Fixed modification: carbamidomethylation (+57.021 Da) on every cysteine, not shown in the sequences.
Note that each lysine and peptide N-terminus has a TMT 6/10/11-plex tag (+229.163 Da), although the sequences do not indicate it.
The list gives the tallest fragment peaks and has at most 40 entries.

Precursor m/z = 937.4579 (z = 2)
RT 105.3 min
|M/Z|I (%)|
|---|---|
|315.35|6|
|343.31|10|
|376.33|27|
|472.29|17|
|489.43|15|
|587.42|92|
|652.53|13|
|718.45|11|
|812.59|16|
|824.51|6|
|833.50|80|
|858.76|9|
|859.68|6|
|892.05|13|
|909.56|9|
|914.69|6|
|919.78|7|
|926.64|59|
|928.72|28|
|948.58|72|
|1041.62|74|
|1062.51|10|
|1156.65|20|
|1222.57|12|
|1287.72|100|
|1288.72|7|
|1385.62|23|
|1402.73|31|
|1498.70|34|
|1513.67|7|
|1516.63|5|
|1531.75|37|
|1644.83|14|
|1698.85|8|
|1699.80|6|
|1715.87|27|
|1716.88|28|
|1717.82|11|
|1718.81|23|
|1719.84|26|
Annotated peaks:
* 376.33 = y1
* 489.43 = y2
* 652.53 = y3
* 812.59 = y4
* 926.64 = y5
* 1041.62 = y6
* 1156.65 = y7
* 1287.72 = y8
* 1402.73 = y9
* 1531.75 = y10
* 343.31 = b1
* 472.29 = b2
* 587.42 = b3
* 718.45 = b4
* 833.50 = b5
* 948.58 = b6
* 1062.51 = b7
* 1222.57 = b8
* 1385.62 = b9
* 1498.70 = b10
* 909.56 = y5-NH3
* 1513.67 = y10-H2O
* 315.35 = a1
* 928.72 = precursor-H2O²⁺
* 1288.72 = y8+i
Likeliest peptide: IEDMDDNCYLK (confidence 0.99)
Modifications: only the fixed ones
Molecular formula: C74[13C]8H130N16[15N]2O27S2
Intensity explained: 81%
Bonds covered: 10 of 10
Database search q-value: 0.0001
Organism: Homo sapiens
Observed mass: 1872.901 Da
Order not shown by the fragments: none

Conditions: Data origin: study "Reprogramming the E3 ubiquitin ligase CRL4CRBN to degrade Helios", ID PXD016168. Organism(s): Homo sapiens. Recorded for this sample: run type: fraction series; strain: Jurkat; material: cells; health: T-cell acute lymphoblastic leukemia cell line; time: 4 hours; tmt channels: vehicle (DMSO) x3, ALV1 1 µM, ALV2 1 µM; fraction: 12. The digest was prepared with trypsin. Instrument: Orbitrap Fusion Lumos; fragmentation: CID. Low-resolution MS/MS; allow 0.5 m/z on fragment masses.